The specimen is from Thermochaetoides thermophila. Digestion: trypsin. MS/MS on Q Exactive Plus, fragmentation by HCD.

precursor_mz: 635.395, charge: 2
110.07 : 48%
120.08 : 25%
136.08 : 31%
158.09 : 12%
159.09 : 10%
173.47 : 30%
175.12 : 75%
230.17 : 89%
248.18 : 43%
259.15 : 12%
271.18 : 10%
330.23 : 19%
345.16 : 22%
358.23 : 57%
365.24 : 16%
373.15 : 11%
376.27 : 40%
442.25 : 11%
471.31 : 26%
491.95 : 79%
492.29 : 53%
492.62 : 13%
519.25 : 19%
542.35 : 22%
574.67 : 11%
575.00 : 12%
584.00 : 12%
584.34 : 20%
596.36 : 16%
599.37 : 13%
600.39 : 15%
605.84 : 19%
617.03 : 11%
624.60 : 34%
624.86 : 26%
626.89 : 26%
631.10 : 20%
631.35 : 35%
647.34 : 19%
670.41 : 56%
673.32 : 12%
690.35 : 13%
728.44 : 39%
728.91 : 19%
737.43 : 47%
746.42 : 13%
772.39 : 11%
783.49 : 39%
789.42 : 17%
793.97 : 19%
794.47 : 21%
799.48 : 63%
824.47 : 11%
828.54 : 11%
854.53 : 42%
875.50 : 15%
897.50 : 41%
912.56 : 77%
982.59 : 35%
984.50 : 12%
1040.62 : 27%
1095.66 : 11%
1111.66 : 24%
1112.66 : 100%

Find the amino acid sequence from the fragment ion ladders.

The precursor ion (m/z 635.395, charge 2+) has a neutral mass of 1268.775 Da.

y ions read from the C-terminal end; the starting point is water plus a proton (19.018):
y1 175.12: +156.10 = R
y? 600.39: +425.27 = a gap, not read here
y? 728.44: +128.05 = a mass that would fit Q, or A + G
y? 799.48: +71.04 = A
y? 912.56: +113.08 = L/I
What is left from the last y ion to MH+: 357.22 = Q with the terminal +229.16

The b ions, taken from the N-terminus, build up from a proton (1.007):
b1 358.23: +357.22 = Q with the terminal +229.16
b2 471.31: +113.08 = L/I
b3 542.35: +71.04 = A
b4 599.37: +57.02 = G
b5 670.41: +71.04 = A
b6 783.49: +113.08 = L/I
b7 854.53: +71.04 = A
b8 982.59: +128.06 = Q
b9 1095.66: +113.07 = L/I
Mass difference, last b ion to MH+ minus H2O: 156.11 = R

Calculated mass 1268.777 Da; matched peptide [TMT6plex]-QLAGALAQIR. The ladders do not distinguish L from I.

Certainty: confident, 99%
Peak identities: 158.09 y1-NH3, 175.12 y1, 230.17 intact tag, 271.18 y2-NH3, 330.23 a1, 358.23 b1, 471.31 b2, 542.35 b3, 599.37 b4, 600.39 y5, 626.89 precursor-NH3 2+, 670.41 b5, 728.44 y7, 783.49 b6, 799.48 y8, 854.53 b7, 912.56 y9, 982.59 b8, 1095.66 b9